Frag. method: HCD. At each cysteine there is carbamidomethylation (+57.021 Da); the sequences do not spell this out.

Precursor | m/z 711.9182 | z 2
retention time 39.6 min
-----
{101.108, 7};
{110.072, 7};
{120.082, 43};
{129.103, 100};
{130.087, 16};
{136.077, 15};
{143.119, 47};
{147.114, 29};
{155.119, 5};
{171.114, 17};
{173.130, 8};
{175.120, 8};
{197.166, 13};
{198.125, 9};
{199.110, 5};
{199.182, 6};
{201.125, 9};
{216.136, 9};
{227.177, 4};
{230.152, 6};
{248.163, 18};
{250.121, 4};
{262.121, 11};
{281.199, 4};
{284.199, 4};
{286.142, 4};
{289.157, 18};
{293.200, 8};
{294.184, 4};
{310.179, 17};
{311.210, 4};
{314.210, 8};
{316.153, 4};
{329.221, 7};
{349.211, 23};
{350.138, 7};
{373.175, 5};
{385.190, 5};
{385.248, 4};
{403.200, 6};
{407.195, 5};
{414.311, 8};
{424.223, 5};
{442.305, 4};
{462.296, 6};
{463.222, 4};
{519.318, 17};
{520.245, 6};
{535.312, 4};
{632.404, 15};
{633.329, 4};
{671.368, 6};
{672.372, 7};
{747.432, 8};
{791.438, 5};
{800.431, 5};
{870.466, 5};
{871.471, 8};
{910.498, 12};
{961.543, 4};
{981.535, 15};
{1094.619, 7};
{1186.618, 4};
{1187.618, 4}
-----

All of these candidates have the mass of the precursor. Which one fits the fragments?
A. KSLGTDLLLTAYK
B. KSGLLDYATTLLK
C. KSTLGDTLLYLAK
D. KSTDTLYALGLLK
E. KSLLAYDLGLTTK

Option E.

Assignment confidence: almost certain, 99%
Marked peaks: a1 at 101.108, y1-H2O at 129.103, y1-NH3 at 130.087, imm Y at 136.077, y1 at 147.114, b2-H2O at 198.125, b2-NH3 at 199.110, b2 at 216.136, y2-H2O at 230.152, y2 at 248.163, internal-LGL at 284.199, internal-DLG at 286.142, b3-H2O at 311.210, internal-SLL at 314.210, b3 at 329.221, y3 at 349.211, internal-AYD at 350.138, internal-SLLA at 385.248, a4 at 414.311, b4 at 442.305, y4 at 462.296, internal-LAYD at 463.222, y5 at 519.318, y6 at 632.404, y7 at 747.432, b7 at 791.438, y8 at 910.498, b9 at 961.543, y9 at 981.535, y10 at 1094.619